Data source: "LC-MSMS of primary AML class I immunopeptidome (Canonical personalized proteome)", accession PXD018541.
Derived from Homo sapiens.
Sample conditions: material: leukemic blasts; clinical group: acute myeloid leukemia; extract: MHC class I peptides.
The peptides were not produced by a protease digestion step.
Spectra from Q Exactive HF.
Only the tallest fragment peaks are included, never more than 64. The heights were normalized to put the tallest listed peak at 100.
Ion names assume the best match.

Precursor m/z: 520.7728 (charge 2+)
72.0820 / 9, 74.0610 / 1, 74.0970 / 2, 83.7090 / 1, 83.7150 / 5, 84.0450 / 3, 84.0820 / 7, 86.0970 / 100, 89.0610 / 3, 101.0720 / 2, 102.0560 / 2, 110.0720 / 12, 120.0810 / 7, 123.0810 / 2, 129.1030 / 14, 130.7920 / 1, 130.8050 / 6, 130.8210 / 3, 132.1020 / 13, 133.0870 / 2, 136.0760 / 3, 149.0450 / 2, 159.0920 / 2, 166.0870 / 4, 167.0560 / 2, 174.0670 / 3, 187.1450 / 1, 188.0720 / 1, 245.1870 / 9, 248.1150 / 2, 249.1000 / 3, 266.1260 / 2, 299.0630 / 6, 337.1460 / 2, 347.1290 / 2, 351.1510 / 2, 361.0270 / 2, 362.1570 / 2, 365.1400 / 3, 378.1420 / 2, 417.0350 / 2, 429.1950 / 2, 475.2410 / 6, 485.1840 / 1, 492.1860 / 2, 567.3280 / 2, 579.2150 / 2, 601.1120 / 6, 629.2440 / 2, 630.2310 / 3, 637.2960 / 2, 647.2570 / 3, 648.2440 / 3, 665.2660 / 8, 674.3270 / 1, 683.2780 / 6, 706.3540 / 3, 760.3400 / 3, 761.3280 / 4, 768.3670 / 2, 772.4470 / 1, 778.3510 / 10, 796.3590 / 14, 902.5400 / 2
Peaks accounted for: y1 +L 132.10; y2 +L 245.19; b2 +QH 266.13; b6 683.28; b7 +L 796.36; b2-H2O 248.12; b2-NH3 249.10; b3-NH3 378.14; b4-NH3 492.19; b5-NH3 579.22; b6-H2O 665.27; b7-H2O 778.35; a1 101.07; a7 768.37; Imm-E-H2O 84.05; Imm-L/I 86.10; Imm-E 102.06; Imm-H 110.07
Best match: QHENSSLLL, probability 0.99
Modifications: none | Calculated monoisotopic mass: 1039.5298 Da | Share of listed intensity explained: 56% | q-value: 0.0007 | Species: Homo sapiens | Residues whose order the peaks leave open: Q1-H2, E3-S6